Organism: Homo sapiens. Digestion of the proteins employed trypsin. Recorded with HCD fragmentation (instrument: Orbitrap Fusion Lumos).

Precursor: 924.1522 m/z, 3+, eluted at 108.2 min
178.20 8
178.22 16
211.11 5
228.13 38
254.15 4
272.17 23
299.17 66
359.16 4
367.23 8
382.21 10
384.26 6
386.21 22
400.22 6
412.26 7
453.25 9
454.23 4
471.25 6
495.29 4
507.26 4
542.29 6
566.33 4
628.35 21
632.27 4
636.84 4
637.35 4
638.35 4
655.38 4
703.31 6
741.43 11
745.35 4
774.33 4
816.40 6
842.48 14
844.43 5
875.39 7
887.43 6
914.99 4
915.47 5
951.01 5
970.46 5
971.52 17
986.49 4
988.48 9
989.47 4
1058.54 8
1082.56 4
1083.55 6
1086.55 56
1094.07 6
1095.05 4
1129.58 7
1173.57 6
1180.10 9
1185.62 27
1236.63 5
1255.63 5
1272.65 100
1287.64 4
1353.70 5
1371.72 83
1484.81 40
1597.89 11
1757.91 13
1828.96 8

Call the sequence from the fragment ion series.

The uncharged mass of the precursor at m/z 924.1522 (3+) is 2769.435 Da.

Start at 19.018 (water plus a proton) and follow the y series from the C-terminus:
y2 272.17: +253.15 = maybe P + R; order not shown
y3 386.21: +114.04 = N
y? 628.35: +242.14 = maybe E + L/I, or K + N; order not shown
y? 741.43: +113.08 = L/I
y? 842.48: +101.05 = T
y? 971.52: +129.04 = E
y? 1086.55: +115.03 = D
y? 1185.62: +99.07 = V
y? 1272.65: +87.03 = S
y? 1371.72: +99.07 = V
y? 1484.81: +113.09 = L/I
y? 1597.89: +113.08 = L/I
y? 1757.91: +160.02 = C(+57.02)
y? 1828.96: +71.05 = A
Beyond the last y ion, up to the whole peptide (MH+): 941.48 = a stretch that the mass alone does not identify

b series from the N-terminal end, starting value H+ (1.007):
b2 228.13: +227.12 = maybe A + R, or L/I + N, or Q + V; order not shown
b3 299.17: +71.04 = A
b4 412.26: +113.09 = L/I
b? 655.38: +243.12 = maybe D + K, or G + W, or R + S; order not shown
b? 1173.57: +518.19 = a stretch that the mass alone does not identify

Given the precursor mass, the b ion at 655.38 and the y ion at 1828.96 break bonds that are 287.11 apart: maybe T + W; order not shown

That gives <gap 227.12>AL<gap 243.12><gap 287.11>AC[Carbamidomethyl]LLVSVDETL<gap 242.14>N<gap 253.15>; these steps do not settle the rest. Each L may be isoleucine.

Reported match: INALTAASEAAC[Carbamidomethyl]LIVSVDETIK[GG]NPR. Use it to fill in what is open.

IN accounts for the 227.12 gap (calc. 227.127).
TAA accounts for the 243.12 gap (calc. 243.122).
SEA accounts for the 287.11 gap (calc. 287.112).
K[GG] accounts for the 242.14 gap (calc. 242.138).
PR accounts for the 253.15 gap (calc. 253.154).
The peptide's calculated mass is 2769.433 Da.

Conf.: 0.99
Annotation: y2 = 272.17, y3 = 386.21, y4 = 628.35, y5 = 741.43, y6 = 842.48, y7 = 971.52, y8 = 1086.55, y9 = 1185.62, y10 = 1272.65, y10^2+ = 636.84, y11 = 1371.72, y12 = 1484.81, y13 = 1597.89, y14 = 1757.91, y15 = 1828.96, y15^2+ = 914.99, y18^2+ = 1058.54, y19^2+ = 1094.07, y20^2+ = 1129.58, y21^2+ = 1180.10, y22^2+ = 1236.63, b2 = 228.13, b3 = 299.17, b4 = 412.26, b7 = 655.38, b12 = 1173.57, y10-NH3 = 1255.63, y11-H2O = 1353.70, b2-NH3 = 211.11, b5-H2O = 495.29, b6-H2O = 566.33, b7-NH3 = 638.35, a4 = 384.26, internal-AASE = 359.16, internal-NALT = 400.22